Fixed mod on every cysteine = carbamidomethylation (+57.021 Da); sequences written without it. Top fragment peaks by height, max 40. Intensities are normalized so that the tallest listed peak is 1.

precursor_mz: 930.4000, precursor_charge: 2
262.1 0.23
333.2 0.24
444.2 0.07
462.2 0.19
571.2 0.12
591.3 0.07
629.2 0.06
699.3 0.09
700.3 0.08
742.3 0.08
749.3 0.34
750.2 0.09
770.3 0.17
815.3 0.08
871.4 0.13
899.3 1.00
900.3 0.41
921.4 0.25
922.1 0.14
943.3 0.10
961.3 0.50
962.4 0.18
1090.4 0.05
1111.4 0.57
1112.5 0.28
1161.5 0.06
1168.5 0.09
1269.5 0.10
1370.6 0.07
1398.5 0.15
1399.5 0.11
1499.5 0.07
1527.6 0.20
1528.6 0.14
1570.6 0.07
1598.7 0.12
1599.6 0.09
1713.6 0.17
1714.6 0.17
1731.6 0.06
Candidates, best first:
1. [Formyl]-QREEQAEPDGTEEADK (90%)
Formula: C73H114N22O35
Precursor mass error: +2.0 ppm
Share of listed intensity explained: 94%
Cleavages seen: 11 of 15
Taxon: Homo sapiens
Measured neutral mass: 1858.785 Da
Fragment matches:
ion	m/z
y2	262.1
y3	333.2
y4-18	444.2
y4	462.2
b4	571.2
y5	591.3
b5	699.3
a6	742.3
y7	749.3
y7 13C	750.2
b6	770.3
a7	871.4
b7	899.3
b7 13C	900.3
p-18^2	921.4
y9-18	943.3
y9	961.3
y9 13C	962.4
y10	1090.4
b9	1111.4
b9 13C	1112.5
y11	1161.5
b10	1168.5
b11	1269.5
a12	1370.6
b12	1398.5
b12 13C	1399.5
a13	1499.5
b13	1527.6
b13 13C	1528.6
a14	1570.6
b14	1598.7
b14 13C	1599.6
b15	1713.6
b15 13C	1714.6

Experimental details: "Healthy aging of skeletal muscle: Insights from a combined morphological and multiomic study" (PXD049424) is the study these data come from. The sample was taken from Homo sapiens. Recorded for this sample: material: skeletal muscle biopsy; clinical group: healthy (no neuromuscular disorder); extract: whole tissue protein lysate, tryptic digest. Digestion: trypsin. Instrument = Orbitrap Fusion Lumos; fragmentation = HCD. Fragments were measured at unit resolution, so match them within 0.5 m/z.